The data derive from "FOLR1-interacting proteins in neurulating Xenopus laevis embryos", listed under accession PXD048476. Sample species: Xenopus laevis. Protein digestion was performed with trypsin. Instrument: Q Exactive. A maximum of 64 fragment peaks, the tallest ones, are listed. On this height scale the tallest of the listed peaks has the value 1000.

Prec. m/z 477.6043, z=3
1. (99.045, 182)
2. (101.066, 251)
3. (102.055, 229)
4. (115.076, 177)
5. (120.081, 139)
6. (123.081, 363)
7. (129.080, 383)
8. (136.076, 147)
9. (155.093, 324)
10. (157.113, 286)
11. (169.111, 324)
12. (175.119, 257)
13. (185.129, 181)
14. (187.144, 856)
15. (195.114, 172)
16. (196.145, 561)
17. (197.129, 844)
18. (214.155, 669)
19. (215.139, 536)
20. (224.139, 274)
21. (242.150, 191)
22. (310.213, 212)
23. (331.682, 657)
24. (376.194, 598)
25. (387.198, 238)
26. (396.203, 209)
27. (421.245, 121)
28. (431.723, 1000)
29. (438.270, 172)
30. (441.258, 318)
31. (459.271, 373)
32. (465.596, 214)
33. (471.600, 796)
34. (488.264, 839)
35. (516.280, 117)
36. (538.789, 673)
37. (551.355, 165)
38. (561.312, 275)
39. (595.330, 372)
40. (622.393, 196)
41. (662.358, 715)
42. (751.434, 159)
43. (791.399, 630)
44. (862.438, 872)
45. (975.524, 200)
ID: QILTLAETK[Carbamidomethyl]SNR - 90%
Chemical formula: C60H107N19O21 | Mass error: +1.5 ppm | Bond coverage: 9 of 11 | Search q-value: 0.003 | Observed mass: 1429.791 Da | Order not fixed by the main ion series: Q1-I2, S10-N11
Assignments:
431.72	y7++
862.44	y7+
187.14	internal LT-CO
197.13	internal LT-H2O
488.26	y8++
471.60	precursor-H2O+++
662.36	y5+
538.79	y9++
214.16	a2+
331.68	y5++
791.40	y6+
376.19	y3+
215.14	internal LT
595.33	y10++
561.31	y4+
224.14	b2-H2O+
175.12	y1+
387.20	y6-H2O++
102.06	E immonium
396.20	y6++
975.52	y8+
622.39	b6-H2O+
242.15	b2+
185.13	internal LA
438.27	b4-H2O+
551.36	b5-H2O+
751.43	b7-H2O+